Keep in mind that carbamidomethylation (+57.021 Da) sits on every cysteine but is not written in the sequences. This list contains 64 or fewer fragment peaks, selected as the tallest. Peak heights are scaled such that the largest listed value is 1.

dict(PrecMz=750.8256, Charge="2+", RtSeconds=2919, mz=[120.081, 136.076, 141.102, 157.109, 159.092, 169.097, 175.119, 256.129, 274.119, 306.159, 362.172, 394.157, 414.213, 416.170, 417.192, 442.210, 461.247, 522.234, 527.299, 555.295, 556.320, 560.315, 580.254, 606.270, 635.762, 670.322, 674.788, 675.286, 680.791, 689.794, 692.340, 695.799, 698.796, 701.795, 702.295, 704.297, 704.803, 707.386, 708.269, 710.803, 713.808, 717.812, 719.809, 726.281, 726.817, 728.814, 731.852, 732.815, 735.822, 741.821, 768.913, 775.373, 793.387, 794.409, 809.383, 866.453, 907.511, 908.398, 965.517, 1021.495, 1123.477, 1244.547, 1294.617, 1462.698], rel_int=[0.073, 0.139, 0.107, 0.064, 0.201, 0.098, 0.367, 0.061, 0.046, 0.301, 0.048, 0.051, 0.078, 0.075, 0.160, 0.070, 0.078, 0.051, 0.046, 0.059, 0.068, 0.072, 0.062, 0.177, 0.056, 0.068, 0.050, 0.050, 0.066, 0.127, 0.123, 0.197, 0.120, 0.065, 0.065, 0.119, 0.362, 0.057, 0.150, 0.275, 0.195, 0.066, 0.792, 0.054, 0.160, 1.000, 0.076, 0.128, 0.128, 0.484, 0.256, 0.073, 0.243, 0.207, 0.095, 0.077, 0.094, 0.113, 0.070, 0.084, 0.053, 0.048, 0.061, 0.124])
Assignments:
- precursor-H2O²⁺, 741.821
- y1, 175.119
- y2, 306.159
- y7, 793.387
- Imm-W, 159.092
- y3-H2O, 417.192
- b6, 708.269
- y6, 692.340
- a2, 141.102
- b2, 169.097
- a4, 414.213
- y7-H2O, 775.373
- b4, 442.210
- y1-H2O, 157.109
- b3, 256.129
- b5, 555.295
- y4, 522.234
- a5, 527.299
Top candidate: APSWIDTGLSEMR, carrying a calcium ion in place of two protons (+37.947 Da) at an undetermined site, 90%

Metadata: The sample is from Bos taurus. The study characterises proteins that may form the extracellular diffusion barrier in the bovine lens. Three regions of the lens cortex, defined by dye penetration, were isolated by laser capture microdissection. Soluble and insoluble protein fractions from each region were compared by quantitative proteomics. The sample: material: lens cortex (laser capture microdissected). Digestion: trypsin. Fragmentation: HCD; instrument: Q Exactive Plus.